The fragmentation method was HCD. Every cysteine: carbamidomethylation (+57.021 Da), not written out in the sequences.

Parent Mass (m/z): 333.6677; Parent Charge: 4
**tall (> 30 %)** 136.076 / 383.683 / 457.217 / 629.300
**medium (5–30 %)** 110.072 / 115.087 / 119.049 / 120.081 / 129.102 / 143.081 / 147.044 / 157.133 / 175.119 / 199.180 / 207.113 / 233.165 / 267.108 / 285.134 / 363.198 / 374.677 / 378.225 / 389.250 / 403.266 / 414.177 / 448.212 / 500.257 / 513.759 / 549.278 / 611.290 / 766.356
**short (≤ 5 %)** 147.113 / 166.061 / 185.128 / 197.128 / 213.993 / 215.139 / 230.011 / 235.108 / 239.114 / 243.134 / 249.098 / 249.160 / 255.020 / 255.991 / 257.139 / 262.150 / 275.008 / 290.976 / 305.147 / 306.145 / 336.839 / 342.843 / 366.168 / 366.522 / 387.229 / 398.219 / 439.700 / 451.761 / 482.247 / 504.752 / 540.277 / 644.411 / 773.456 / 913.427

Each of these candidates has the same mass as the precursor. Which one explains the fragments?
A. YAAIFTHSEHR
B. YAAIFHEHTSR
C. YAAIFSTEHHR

Option B, YAAIFHEHTSR. How many b and y ions match? 12 for A, 16 for B and 12 for C.

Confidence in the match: very strong
What each peak is:
136.076	Imm-Y
457.217	y7 2+
383.683	y6 2+
629.300	y5
500.257	y4
285.134	internal FH
513.759	y8 2+
157.133	internal AI-CO
115.087	internal AA-CO
110.072	Imm-H
549.278	y9 2+
120.081	Imm-F
766.356	y6
363.198	y3
207.113	a2
448.212	y7-H2O 2+
143.081	internal AA
175.119	y1
267.108	internal HE
374.677	y6-H2O 2+
611.290	y5-H2O
414.177	internal FHE
913.427	y7
262.150	y2
342.843	y8 3+
235.108	b2
482.247	y4-H2O
306.145	b3
504.752	y8-H2O 2+
398.219	internal IFH
257.139	internal FH-CO
249.098	internal HE-H2O
540.277	y9-H2O 2+
185.128	internal AI
239.114	internal HT
305.147	y7 3+
366.522	y9 3+